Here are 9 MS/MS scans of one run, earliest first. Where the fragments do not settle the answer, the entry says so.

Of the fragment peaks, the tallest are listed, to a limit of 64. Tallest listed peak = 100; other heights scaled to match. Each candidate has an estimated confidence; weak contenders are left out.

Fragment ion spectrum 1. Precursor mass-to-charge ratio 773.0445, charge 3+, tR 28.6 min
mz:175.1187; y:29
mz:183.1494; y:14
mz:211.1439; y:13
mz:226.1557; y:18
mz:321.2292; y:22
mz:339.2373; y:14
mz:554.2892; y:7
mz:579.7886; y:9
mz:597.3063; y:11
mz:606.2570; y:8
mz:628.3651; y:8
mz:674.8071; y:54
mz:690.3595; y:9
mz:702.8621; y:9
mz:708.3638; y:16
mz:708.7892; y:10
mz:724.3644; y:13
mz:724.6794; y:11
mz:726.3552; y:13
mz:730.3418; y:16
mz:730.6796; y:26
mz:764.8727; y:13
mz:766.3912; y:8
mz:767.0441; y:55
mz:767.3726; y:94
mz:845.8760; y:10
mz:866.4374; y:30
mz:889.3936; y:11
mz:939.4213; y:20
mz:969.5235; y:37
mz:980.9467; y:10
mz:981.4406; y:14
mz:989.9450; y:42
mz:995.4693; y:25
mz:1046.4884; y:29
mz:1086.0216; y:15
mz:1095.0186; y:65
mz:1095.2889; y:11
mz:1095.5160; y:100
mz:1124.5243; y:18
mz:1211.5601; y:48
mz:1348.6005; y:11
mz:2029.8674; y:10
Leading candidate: KPLTTSGFHHSEEGTSSSGSKR
How sure: 0.99
Formula: C96H153N31O36 | Calculated mass: 2316.1095 Da | Precursor mass error: +1.0 ppm | Cleavages seen: 12 of 21 | Order not shown by the fragments: T5-S6, G7-H9, G14-T15, S16-K21
Interpreted peaks:
1095.5160  y(21)(2+) iso1
767.3726  parent-NH3(3+)
1095.0186  y(21)(2+)
767.0441  parent-H2O(3+)
674.8071  y(13)(2+)
1211.5601  y(12)
989.9450  y(19)(2+)
969.5235  b(9)
866.4374  y(9)
175.1187  y(1)
1046.4884  y(20)(2+)
730.6796  y(21)(3+) iso1
995.4693  y(10)
321.2292  b(3)-H2O
939.4213  y(18)(2+)
226.1557  b(2)
1124.5243  y(11)
730.3418  y(21)(3+)
708.3638  y(7)
1086.0216  y(21)-H2O(2+)
183.1494  int. PL-CO
981.4406  y(19)-NH3(2+)
339.2373  b(3)
211.1439  int. PL
726.3552  b(13)(2+)
1348.6005  y(13)
597.3063  b(11)(2+)
980.9467  y(19)-H2O(2+)
690.3595  y(7)-H2O
628.3651  b(6)

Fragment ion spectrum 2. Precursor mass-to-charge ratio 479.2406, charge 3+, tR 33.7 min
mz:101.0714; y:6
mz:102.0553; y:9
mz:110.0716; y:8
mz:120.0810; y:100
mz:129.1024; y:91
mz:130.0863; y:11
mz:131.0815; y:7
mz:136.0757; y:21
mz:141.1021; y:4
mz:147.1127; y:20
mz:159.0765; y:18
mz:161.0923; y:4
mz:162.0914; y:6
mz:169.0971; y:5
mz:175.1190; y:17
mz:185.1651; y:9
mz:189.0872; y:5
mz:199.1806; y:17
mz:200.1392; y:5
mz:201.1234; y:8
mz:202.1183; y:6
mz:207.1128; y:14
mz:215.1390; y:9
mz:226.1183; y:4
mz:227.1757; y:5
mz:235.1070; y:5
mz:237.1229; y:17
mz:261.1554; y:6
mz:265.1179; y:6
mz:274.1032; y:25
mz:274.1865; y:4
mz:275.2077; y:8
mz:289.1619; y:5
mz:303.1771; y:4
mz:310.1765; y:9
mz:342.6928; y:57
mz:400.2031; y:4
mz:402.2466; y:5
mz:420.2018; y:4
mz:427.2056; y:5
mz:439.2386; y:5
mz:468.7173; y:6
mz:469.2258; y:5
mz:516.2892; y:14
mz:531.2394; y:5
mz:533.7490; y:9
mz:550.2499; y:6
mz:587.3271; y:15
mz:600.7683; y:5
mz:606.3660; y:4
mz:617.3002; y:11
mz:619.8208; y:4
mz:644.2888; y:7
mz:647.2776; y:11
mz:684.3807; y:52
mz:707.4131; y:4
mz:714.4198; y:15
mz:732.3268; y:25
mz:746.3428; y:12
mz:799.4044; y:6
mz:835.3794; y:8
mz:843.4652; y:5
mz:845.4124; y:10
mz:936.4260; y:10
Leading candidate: VKFTQQNYHDR
How sure: 0.90
Formula: C63H94N20O19 | Calculated mass: 1434.7004 Da | Precursor mass error: -0.3 ppm | Cleavages seen: 3 of 10 | Order not shown by the fragments: V1-F3, T4-Y8, H9-D10
Interpreted peaks:
120.0810  immonium F
136.0757  immonium Y
175.1190  y(1)
587.3271  b(5)-NH3
110.0716  immonium H
101.0714  immonium Q
531.2394  y(8)(2+)
427.2056  y(3)

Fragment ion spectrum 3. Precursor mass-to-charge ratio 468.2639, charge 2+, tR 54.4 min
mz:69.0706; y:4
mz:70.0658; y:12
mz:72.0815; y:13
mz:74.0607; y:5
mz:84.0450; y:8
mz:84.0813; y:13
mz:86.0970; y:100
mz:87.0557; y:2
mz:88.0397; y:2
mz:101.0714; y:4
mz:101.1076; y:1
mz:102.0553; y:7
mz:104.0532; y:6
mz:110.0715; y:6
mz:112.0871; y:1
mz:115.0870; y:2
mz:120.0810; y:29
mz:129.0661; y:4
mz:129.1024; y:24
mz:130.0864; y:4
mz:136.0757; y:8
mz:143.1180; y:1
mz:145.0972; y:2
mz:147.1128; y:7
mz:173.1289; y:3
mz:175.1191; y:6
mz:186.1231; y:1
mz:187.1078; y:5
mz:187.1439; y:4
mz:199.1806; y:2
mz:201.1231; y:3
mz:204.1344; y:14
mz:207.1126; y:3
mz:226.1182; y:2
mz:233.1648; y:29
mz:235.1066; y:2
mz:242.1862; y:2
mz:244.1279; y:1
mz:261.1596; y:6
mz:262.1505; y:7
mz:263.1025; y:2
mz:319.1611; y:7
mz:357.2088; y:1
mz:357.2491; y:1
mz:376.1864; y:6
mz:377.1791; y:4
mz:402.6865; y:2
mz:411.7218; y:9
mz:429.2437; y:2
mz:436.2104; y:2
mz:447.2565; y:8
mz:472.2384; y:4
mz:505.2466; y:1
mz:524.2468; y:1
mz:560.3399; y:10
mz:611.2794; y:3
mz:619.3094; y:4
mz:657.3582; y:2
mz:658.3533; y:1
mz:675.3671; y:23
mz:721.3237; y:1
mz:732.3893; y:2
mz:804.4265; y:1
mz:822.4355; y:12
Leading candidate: IFDIKDGK
How sure: 0.99
Formula: C43H70N10O13 | Calculated mass: 934.5124 Da | Precursor mass error: +0.9 ppm | Cleavages seen: 7 of 7 | Order not shown by the fragments: none
Interpreted peaks:
86.0970  immonium L/I
233.1648  a(2)
120.0810  immonium F
129.1024  y(1)-H2O
675.3671  y(6)
204.1344  y(2)
84.0813  immonium K-NH3
822.4355  y(7)
560.3399  y(5)
411.7218  y(7)(2+)
447.2565  y(4)
319.1611  y(3)
147.1128  y(1)
261.1596  b(2)
376.1864  b(3)
187.1078  y(2)-NH3
130.0864  y(1)-NH3
472.2384  int. DIKD
657.3582  y(6)-H2O
263.1025  int. FD
242.1862  int. IK
429.2437  y(4)-H2O
88.0397  immonium D
732.3893  b(6)
235.1066  int. FD-CO
186.1231  y(2)-H2O
244.1279  int. KD
101.1076  immonium K
804.4265  y(7)-H2O

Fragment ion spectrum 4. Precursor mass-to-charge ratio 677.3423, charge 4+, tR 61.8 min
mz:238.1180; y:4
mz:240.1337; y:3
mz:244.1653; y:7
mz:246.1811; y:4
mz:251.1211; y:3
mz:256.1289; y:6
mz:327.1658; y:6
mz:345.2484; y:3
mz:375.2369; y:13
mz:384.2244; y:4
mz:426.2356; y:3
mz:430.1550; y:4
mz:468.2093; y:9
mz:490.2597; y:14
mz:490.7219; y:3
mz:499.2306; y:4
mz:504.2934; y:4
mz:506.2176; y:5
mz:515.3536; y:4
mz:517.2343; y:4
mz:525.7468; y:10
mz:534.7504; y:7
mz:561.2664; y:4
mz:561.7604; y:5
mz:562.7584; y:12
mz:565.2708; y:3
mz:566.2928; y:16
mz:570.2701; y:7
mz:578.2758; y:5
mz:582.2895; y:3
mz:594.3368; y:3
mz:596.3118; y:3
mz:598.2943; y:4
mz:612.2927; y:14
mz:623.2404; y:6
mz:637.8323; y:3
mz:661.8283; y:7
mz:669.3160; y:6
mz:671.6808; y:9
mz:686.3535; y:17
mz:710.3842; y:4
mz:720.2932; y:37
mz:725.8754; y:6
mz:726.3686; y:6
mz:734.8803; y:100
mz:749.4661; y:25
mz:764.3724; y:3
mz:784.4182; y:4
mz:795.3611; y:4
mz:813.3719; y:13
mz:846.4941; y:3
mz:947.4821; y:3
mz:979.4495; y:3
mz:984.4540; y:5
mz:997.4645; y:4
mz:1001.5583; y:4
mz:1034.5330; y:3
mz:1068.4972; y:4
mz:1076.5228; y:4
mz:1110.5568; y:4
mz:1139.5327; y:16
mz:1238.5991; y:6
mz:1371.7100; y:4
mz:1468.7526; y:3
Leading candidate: GNEEKPASPSAAVPPGTDHDPHGLVVK
How sure: 0.99
Formula: C117H184N34O40 | Calculated mass: 2705.3409 Da | Precursor mass error: -0.3 ppm | Cleavages seen: 13 of 26 | Order not shown by the fragments: G1-E4, K5-S8, P9-S10, G16-D18, H19-D20, P21-H22, G23-L24, V26-K27
Interpreted peaks:
734.8803  y(14)(2+)
749.4661  y(7)
686.3535  y(13)(2+)
1139.5327  b(12)
490.2597  y(14)(3+)
375.2369  y(7)(2+)
813.3719  b(8)
525.7468  b(11)-H2O(2+)
468.2093  int. PPGTD
534.7504  b(11)(2+)
570.2701  b(12)(2+)
1238.5991  b(13)
726.3686  y(14)-NH3(2+)
256.1289  int. PAS
725.8754  y(14)-H2O(2+)
623.2404  int. PGTDHD
327.1658  int. PSAA
561.7604  b(12)-NH3(2+)
795.3611  b(8)-H2O
515.3536  y(5)
784.4182  y(15)(2+)
246.1811  y(2)
504.2934  int. PHGLV
499.2306  b(10)(2+)
430.1550  b(4)
997.4645  b(10)
561.2664  b(12)-H2O(2+)
238.1180  int. PAS-H2O
1371.7100  y(13)
1068.4972  b(11)
384.2244  int. KPAS
1001.5583  y(9)
979.4495  b(20)(2+)
637.8323  y(12)(2+)
947.4821  y(19)(2+)
846.4941  y(8)-H2O
490.7219  b(10)-NH3(2+)
426.2356  int. EKPA
345.2484  y(3)
1468.7526  y(14)

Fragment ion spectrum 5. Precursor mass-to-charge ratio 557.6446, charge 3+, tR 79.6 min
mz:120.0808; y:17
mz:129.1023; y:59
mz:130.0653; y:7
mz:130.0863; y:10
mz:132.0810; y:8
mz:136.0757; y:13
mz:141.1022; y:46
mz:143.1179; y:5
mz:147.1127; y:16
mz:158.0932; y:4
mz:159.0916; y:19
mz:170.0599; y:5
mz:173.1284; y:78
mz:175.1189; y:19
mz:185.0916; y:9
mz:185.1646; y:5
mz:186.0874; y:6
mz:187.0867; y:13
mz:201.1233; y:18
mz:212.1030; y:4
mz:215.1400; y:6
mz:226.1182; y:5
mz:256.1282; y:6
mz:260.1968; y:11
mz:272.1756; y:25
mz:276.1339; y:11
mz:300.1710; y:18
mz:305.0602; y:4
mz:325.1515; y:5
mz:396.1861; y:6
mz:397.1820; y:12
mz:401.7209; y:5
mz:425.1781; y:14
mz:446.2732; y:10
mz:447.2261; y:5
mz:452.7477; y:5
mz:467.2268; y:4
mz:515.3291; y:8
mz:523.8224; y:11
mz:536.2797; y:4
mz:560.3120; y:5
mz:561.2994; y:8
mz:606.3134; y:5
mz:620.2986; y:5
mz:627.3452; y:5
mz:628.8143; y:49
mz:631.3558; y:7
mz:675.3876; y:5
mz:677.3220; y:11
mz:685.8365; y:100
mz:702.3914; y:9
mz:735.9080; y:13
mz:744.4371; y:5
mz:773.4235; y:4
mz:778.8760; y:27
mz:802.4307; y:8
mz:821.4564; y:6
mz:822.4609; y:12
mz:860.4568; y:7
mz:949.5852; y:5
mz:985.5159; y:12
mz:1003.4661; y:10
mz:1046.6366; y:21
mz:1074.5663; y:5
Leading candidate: SITDAHPPGTAILHIK
How sure: 0.90
Formula: C75H123N21O22 | Calculated mass: 1669.9152 Da | Precursor mass error: -1.9 ppm | Cleavages seen: 5 of 15 | Order not shown by the fragments: S1-I2, T3-H6, P8-H14
Interpreted peaks:
173.1284  a(2)
129.1023  y(1)-H2O
1046.6366  y(10)
201.1233  b(2)
147.1127  y(1)
425.1781  int. TDAH
735.9080  y(14)(2+)
260.1968  y(2)
523.8224  y(10)(2+)
130.0863  y(1)-NH3
256.1282  int. PGT
949.5852  y(9)

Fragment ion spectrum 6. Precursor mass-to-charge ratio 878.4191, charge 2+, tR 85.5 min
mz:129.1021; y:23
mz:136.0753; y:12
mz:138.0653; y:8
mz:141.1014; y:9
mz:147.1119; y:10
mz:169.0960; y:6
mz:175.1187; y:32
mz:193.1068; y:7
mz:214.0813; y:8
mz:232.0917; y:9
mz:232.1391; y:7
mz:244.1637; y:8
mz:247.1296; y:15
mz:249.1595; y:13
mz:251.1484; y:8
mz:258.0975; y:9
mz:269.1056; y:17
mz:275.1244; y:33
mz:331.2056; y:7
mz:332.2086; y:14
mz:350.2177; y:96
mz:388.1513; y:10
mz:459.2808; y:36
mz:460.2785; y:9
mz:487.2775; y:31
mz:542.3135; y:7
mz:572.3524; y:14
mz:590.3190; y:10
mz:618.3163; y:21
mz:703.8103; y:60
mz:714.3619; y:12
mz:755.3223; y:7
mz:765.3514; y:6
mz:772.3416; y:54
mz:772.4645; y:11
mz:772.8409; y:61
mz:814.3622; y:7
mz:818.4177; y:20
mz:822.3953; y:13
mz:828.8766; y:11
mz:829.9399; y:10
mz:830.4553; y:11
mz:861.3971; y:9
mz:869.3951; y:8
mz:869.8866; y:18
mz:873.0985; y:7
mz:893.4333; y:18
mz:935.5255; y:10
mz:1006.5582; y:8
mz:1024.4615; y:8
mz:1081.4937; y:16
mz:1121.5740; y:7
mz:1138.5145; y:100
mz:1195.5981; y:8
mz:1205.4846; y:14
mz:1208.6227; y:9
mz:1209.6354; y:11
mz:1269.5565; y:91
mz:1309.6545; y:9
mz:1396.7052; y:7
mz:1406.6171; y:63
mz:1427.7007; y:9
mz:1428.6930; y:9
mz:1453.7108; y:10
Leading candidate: VLHHMGGMAGLQSMMR
How sure: 0.99
Formula: C72H122N24O19S4 | Calculated mass: 1754.8201 Da | Precursor mass error: +2.0 ppm | Cleavages seen: 9 of 15 | Order not shown by the fragments: G7-M8, G10-M15
Interpreted peaks:
1138.5145  y(11)
350.2177  b(3)
1269.5565  y(12)
1406.6171  y(13)
772.8409  y(14)(2+) iso1
703.8103  y(13)(2+)
772.3416  y(14)(2+)
459.2808  a(4)
275.1244  int. HH
175.1187  y(1)
487.2775  b(4)
618.3163  b(5)
893.4333  y(8)
269.1056  int. HM
1081.4937  y(10)
247.1296  int. HH-CO
332.2086  b(3)-H2O
822.3953  y(7)
828.8766  y(15)(2+)
590.3190  a(5)
251.1484  int. LH

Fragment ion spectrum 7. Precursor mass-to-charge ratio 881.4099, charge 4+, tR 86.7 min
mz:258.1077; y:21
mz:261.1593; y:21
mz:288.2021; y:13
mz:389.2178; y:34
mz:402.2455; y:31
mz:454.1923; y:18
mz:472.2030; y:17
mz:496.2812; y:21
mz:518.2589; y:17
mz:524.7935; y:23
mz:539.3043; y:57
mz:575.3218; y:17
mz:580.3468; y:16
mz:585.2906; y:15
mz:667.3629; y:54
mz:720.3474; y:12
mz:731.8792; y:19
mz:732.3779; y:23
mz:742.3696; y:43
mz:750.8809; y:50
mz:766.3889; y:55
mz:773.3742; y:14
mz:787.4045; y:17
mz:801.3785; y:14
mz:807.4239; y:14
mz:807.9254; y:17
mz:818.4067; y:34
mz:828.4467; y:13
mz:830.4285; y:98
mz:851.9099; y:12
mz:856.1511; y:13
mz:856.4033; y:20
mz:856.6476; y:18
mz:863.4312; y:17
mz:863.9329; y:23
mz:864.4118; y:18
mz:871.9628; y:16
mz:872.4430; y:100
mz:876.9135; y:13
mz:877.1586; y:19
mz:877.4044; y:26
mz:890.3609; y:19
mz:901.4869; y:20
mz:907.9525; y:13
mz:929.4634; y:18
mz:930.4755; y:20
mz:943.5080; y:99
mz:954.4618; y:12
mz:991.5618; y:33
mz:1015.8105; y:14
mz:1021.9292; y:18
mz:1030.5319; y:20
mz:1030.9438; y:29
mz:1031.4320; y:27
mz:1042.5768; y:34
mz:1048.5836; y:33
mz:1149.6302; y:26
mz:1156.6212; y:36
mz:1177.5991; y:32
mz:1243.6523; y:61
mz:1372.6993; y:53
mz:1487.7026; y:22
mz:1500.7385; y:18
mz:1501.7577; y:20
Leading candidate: TPSSGTMSSADDLDEREPPSPSETGPNSLGTFKK
How sure: 0.60
Interpreted peaks:
872.4430  y(17)(2+)
766.3889  y(15)-H2O(2+)
991.5618  y(9)
1048.5836  y(10)
1030.9438  b(20)(2+)
877.4044  parent-NH3(4+) iso1
1149.6302  y(11)
732.3779  y(14)(2+) iso1
863.9329  y(17)-NH3(2+)
524.7935  y(10)(2+)
1487.7026  y(28)-H2O(2+)
496.2812  y(9)(2+)
856.4033  y(33)(4+) iso1
731.8792  y(14)(2+)
890.3609  b(17)(2+)
877.1586  parent-NH3(4+)
856.6476  y(33)(4+) iso2
1021.9292  b(20)-H2O(2+)
863.4312  y(17)-H2O(2+)
472.2030  int. PSETG
575.3218  y(11)(2+)
580.3468  y(5)
856.1511  y(33)(4+)
876.9135  parent-H2O(4+)
954.4618  y(27)(3+)

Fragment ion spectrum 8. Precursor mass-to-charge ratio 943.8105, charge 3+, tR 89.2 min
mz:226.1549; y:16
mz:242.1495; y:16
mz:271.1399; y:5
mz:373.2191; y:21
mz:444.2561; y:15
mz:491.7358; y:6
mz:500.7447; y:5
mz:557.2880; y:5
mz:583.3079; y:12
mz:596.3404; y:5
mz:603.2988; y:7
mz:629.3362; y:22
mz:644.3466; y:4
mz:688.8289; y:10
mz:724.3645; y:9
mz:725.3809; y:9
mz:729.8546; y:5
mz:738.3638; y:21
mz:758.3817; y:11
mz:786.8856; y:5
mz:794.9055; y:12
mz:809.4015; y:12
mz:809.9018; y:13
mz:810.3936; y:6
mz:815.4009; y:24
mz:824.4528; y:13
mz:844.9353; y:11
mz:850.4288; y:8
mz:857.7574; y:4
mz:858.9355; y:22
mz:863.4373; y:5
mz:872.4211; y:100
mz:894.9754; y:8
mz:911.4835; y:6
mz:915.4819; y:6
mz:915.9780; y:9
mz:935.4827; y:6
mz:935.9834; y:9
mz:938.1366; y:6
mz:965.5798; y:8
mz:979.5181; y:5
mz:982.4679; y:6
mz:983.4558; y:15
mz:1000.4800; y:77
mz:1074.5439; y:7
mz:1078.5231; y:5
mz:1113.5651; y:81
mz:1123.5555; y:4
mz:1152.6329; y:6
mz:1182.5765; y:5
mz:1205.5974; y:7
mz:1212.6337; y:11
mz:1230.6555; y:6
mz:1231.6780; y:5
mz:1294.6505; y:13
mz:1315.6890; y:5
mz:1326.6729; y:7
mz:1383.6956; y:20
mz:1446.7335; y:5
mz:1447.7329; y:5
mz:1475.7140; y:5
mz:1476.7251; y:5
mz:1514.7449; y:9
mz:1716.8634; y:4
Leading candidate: AGIPKEEVKEAYMGNVLQGGEGQAPTR
How sure: 0.99
Formula: C121H197N35O41S | Calculated mass: 2828.4127 Da | Precursor mass error: -1.1 ppm | Cleavages seen: 17 of 26 | Order not shown by the fragments: A1-I3, P4-E6, K9-A11, G22-Q23, P25-R27
Interpreted peaks:
872.4211  y(9)
1113.5651  y(11)
1000.4800  y(10)
815.4009  y(8)
629.3362  y(6)
858.9355  b(16)(2+)
373.2191  y(3)
1383.6956  y(14)
226.1549  int. PK
242.1495  b(3)
444.2561  y(4)
983.4558  y(10)-NH3
824.4528  b(8)
809.9018  b(15)(2+) iso1
1294.6505  y(24)(2+)
583.3079  int. PKEEV
809.4015  b(15)(2+)
1212.6337  y(12)
758.3817  y(7)
1514.7449  y(15)
915.9780  b(17)(2+) iso1
725.3809  b(7)
850.4288  b(16)-NH3(2+)
1326.6729  y(13)
982.4679  y(10)-H2O
915.4819  b(17)(2+)
491.7358  y(10)-H2O(2+)
938.1366  parent-NH3(3+)
1152.6329  b(11)
557.2880  y(11)(2+)
596.3404  b(6)
1447.7329  b(13) iso1
1446.7335  b(13)
500.7447  y(10)(2+)
271.1399  int. GNV
1315.6890  b(12)
1716.8634  b(16)

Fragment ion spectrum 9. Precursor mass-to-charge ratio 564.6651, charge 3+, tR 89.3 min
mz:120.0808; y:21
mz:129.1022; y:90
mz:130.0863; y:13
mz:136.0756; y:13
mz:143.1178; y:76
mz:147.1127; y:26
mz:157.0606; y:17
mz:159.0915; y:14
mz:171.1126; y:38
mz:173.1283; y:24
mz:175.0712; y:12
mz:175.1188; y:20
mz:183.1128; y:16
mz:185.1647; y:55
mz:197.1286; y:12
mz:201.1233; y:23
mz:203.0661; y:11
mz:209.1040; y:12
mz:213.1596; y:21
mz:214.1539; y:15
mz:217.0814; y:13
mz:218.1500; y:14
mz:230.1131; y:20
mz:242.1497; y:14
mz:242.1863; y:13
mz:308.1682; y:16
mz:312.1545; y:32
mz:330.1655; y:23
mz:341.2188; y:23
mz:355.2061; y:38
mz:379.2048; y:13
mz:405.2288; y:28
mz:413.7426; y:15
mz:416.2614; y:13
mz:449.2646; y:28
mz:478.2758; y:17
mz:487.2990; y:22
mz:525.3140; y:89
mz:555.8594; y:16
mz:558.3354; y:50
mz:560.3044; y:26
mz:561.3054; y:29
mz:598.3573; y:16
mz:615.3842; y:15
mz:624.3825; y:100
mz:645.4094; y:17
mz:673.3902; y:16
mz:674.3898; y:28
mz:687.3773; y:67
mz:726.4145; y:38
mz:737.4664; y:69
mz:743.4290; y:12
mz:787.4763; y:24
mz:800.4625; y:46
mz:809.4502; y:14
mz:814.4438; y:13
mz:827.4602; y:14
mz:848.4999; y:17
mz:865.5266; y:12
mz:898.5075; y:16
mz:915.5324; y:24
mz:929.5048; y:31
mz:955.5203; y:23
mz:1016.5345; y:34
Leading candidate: GLLKDAQTQLVGLHAK
How sure: 0.99
Formula: C75H130N22O22 | Calculated mass: 1690.9730 Da | Precursor mass error: +0.3 ppm | Cleavages seen: 10 of 15 | Order not shown by the fragments: G1-L2, L3-A6, G12-L13
Interpreted peaks:
624.3825  y(6)
129.1022  y(1)-H2O
525.3140  y(5)
143.1178  a(2)
737.4664  y(7)
171.1126  b(2)
355.2061  y(3)
726.4145  b(7)
405.2288  b(8)-H2O(2+)
147.1127  y(1)
341.2188  int. QLV
201.1233  y(2)-NH3
955.5203  b(9)
848.4999  y(8)-NH3
598.3573  b(6)
218.1500  y(2)
809.4502  b(8)-H2O
827.4602  b(8)
130.0863  y(1)-NH3
865.5266  y(8)
Apparently also in the isolation window: LSELEAALQR (2+, m/z 565.31): y(1) 175.1188, b(3) 330.1655, y(3) 416.2614, y(4) 487.2990, y(5) 558.3354, y(6) 687.3773, y(7) 800.4625, y(8) 929.5048, y(9) 1016.5345

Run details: Species listed for the study: Homo sapiens and Mus musculus. Peptides were generated by digestion with trypsin. Source instrument: Q Exactive.